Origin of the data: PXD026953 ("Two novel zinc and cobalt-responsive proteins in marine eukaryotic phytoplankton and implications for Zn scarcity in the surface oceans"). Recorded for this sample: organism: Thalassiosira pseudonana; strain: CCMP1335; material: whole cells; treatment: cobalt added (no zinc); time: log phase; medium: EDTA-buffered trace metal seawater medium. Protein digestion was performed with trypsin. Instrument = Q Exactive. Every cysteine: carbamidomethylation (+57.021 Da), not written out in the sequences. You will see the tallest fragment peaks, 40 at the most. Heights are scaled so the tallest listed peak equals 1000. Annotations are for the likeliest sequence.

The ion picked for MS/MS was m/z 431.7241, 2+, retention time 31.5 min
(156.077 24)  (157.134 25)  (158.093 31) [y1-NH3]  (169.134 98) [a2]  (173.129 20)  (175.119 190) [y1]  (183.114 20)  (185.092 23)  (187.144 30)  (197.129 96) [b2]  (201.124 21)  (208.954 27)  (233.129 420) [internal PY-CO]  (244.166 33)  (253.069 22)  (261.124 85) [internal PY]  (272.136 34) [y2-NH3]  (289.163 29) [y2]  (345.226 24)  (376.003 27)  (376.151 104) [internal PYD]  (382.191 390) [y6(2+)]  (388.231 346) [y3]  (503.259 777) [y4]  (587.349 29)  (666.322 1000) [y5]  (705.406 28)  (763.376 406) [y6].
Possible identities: {"VPYDVNR": "99%"}
Chemical formula: C38H59N11O12 | Theoretical neutral mass: 861.4345 Da | Error: -0.9 ppm | Bond coverage: 6 of 6 | Observed mass: 861.434 Da | Order not shown by the fragments: none